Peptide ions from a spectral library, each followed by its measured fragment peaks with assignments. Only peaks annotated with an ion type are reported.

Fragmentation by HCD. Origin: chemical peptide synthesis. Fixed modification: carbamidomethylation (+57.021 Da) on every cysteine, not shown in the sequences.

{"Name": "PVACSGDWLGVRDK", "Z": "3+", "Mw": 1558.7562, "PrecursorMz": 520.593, "moz": [682.325, 731.861, 574.332, 169.134, 514.924, 197.129, 514.265, 437.250, 646.810, 687.263, 873.342, 129.102, 707.333, 147.112, 159.091, 268.164, 566.786, 344.210, 486.244, 558.276], "height": [100.0, 26.6, 25.1, 19.7, 15.2, 15.0, 14.8, 13.6, 10.2, 9.2, 8.3, 7.3, 6.6, 5.4, 4.9, 4.6, 4.1, 3.6, 2.4, 2.3], "assignment": ["y12++", "y13++", "y5", "a2", "parent-NH3+++", "b2", "y9-H2O++", "y7++", "y11++", "b7", "b8", "y1-H2O", "b13++", "y1", "imm. W", "b3", "y10++", "y6++", "y8-NH3++", "y10-NH3++"]}
Confidence: confident